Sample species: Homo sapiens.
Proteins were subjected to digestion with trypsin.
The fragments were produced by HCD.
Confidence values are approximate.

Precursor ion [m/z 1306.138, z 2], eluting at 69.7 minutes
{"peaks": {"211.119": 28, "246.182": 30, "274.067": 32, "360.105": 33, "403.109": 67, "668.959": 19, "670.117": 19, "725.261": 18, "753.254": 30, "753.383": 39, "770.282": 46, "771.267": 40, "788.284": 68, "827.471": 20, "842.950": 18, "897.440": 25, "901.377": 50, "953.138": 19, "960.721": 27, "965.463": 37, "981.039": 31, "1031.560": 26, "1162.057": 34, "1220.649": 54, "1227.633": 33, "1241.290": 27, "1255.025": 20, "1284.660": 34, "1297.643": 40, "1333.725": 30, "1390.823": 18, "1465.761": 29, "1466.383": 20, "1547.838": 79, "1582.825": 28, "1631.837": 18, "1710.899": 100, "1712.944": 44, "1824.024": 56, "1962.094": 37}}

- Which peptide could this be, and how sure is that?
  (carb)-DDEFTHLYTLIVRPDNTYEVK, probability 0.99

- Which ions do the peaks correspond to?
  y14+: 1710.899
y13+: 1547.838
b6+: 788.284
b3+: 403.109
y15+: 1824.024
y10+: 1220.649
b7+: 901.377
b6-H2O+: 770.282
precursor-NH3++: 1297.643
y6+: 753.383
y8+: 965.463
b2+: 274.067
y16++: 981.039
y11+: 1333.725
y2+: 246.182
y17++: 1031.560

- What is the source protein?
  Calreticulin (CALR, P27797), residues 165 to 185.